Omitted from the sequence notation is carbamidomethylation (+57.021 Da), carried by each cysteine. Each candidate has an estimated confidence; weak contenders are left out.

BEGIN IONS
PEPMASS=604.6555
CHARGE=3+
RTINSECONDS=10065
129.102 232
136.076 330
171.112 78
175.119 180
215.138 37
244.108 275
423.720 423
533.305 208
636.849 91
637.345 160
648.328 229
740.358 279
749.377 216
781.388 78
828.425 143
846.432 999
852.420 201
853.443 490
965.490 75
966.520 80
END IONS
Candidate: SKVDFYILPTDSLSAR
How sure: 90%
Calculated mass: 1810.9465 Da
Error: -1.0 ppm
Intensity explained: 74%
Observed mass: 1810.945 Da
Order not fixed by the main ion series: S1-Y6, S12-A15
Ion assignments: 175.12 y(1); 533.31 y(5); 648.33 y(6); 749.38 y(7); 846.43 y(8); 423.72 y(8)(2+); 740.36 b(6); 853.44 b(7); 966.52 b(8); 828.43 y(8)-H2O; 136.08 imm. Y

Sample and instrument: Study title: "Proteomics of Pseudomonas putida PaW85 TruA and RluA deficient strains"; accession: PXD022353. Sample species: Pseudomonas putida KT2440. Digestion protease: trypsin. Run on LTQ Orbitrap XL.